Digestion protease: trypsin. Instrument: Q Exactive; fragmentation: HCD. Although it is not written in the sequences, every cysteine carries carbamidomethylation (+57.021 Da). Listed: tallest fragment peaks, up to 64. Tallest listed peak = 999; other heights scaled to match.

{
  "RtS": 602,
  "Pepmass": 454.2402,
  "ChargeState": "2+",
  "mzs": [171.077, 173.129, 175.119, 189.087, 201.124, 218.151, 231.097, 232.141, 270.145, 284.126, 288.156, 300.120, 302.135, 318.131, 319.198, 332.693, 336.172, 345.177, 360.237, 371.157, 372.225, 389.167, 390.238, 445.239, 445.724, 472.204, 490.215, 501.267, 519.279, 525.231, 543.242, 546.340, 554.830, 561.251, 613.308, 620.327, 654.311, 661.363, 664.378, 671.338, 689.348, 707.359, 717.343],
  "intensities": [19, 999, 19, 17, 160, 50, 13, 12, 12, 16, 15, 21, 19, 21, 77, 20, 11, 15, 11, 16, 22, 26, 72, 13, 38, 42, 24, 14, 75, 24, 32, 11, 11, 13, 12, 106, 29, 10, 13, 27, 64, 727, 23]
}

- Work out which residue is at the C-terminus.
  K, lysine.

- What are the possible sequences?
  SLSDSAISK
Posterior probability: 0.90

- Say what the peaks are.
  173.129  a2
201.124  b2
270.145  b3-H2O
288.156  b3
345.177  y7-H2O 2+
445.239  precursor-H2O 2+
445.724  precursor-NH3 2+
472.204  b5-H2O
490.215  b5
543.242  b6-H2O
561.251  b6
620.327  y6
689.348  y7-H2O
707.359  y7

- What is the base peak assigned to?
  m/z 173.129 is assigned as a2, that is, the first 2 residues (SL), charge 1+, minus CO.

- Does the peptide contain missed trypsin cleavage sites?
  Zero missed sites.